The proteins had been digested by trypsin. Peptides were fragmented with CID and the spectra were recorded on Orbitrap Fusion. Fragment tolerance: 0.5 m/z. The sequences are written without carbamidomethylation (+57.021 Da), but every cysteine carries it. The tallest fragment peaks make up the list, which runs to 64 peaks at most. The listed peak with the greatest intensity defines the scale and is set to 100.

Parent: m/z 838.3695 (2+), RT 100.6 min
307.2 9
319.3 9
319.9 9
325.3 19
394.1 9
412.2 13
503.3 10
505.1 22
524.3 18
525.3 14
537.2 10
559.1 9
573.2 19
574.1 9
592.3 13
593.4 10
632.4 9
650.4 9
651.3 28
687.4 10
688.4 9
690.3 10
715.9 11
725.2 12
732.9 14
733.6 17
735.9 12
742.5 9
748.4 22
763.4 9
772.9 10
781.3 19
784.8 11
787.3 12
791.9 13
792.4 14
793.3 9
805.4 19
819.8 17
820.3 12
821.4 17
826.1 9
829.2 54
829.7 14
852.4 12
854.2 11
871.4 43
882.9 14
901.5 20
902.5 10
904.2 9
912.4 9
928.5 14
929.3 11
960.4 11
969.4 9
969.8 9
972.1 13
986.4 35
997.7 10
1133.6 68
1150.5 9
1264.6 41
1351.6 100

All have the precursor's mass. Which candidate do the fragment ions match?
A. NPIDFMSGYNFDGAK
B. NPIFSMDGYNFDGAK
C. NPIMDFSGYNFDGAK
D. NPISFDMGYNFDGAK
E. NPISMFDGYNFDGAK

The peptide is NPISMFDGYNFDGAK (E).

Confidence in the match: firm
Matched peaks:
m/z 1351.6: y12
m/z 1133.6: y10
m/z 829.2: precursor-H2O 2+
m/z 871.4: y8
m/z 1264.6: y11
m/z 986.4: y9
m/z 651.3: y6
m/z 805.4: b7
m/z 325.3: b3
m/z 732.9: y13 2+
m/z 412.2: b4
m/z 787.3: b7-H2O
m/z 537.2: y5
m/z 690.3: b6
m/z 969.4: y9-NH3
m/z 307.2: b3-H2O